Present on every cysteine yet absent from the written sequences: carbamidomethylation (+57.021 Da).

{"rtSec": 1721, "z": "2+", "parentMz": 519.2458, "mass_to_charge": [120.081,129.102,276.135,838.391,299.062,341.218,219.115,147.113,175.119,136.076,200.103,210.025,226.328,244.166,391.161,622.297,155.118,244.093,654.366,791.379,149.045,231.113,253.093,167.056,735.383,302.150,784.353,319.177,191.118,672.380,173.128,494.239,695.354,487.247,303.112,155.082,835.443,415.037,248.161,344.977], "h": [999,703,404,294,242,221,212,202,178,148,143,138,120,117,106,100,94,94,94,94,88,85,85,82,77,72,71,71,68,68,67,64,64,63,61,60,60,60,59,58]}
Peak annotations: y1 +K 147.113; y2 +T 248.161; y7 791.379; y1-H2O 129.102; a2 219.115; precursor-CH4SO++ 487.247
Possible peptides: {"M[Oxidation]VDDELATK": 0.90}
Modifications: oxidation on M1 | Calculated mass: 1036.4747 Da | Share of listed intensity explained: 22% | Bonds covered: 3 of 8 | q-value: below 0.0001 | Neutral mass: 1036.477 Da

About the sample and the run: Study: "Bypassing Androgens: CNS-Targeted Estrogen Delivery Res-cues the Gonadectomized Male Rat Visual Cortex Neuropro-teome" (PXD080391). Sampled organism(s): Rattus norvegicus. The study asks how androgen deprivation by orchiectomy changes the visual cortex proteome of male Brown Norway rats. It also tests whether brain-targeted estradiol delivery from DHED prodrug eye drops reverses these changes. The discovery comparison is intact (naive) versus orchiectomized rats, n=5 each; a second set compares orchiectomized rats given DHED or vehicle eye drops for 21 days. Sample conditions: strain: Brown Norway; material: visual cortex; treatment: orchiectomy. Protein digestion was performed with trypsin. Spectra were acquired on Orbitrap Exploris 480.